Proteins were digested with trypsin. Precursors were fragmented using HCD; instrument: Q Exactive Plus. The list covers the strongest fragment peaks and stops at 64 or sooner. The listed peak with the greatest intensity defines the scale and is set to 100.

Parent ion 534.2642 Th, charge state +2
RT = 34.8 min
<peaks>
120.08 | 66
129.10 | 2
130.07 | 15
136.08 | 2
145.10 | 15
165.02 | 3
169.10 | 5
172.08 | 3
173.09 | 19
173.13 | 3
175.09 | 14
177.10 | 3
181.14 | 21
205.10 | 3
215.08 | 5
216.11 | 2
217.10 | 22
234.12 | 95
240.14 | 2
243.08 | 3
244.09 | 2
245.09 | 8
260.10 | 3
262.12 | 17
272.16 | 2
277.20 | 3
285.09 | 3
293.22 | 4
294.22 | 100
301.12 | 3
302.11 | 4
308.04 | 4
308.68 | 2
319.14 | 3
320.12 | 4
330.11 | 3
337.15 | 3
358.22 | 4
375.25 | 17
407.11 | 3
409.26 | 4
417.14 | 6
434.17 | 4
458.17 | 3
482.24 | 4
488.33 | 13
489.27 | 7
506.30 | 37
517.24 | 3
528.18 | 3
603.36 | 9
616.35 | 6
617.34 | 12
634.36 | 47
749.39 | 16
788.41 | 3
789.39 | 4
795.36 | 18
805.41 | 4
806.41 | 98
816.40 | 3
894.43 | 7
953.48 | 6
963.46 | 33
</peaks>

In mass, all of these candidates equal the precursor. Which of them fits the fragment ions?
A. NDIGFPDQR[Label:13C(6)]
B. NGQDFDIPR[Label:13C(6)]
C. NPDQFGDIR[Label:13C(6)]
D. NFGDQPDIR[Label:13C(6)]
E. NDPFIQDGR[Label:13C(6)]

D, that is, NFGDQPDIR[Label:13C(6)].

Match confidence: 99%
Fragment matches: 120.08 (F immonium), 177.10 (internal FG-CO), 181.14 (y1), 205.10 (internal FG), 234.12 (a2), 244.09 (internal DQ), 245.09 (b2-NH3), 262.12 (b2), 277.20 (y2-NH3), 294.22 (y2), 301.12 (internal GDQ), 302.11 (b3-NH3), 308.68 (y5-H2O++), 319.14 (b3), 320.12 (internal FGD), 417.14 (b4-NH3), 434.17 (b4), 506.30 (y4), 616.35 (y5-H2O), 617.34 (y5-NH3), 634.36 (y5), 749.39 (y6), 788.41 (y7-H2O), 789.39 (y7-NH3), 806.41 (y7), 953.48 (y8)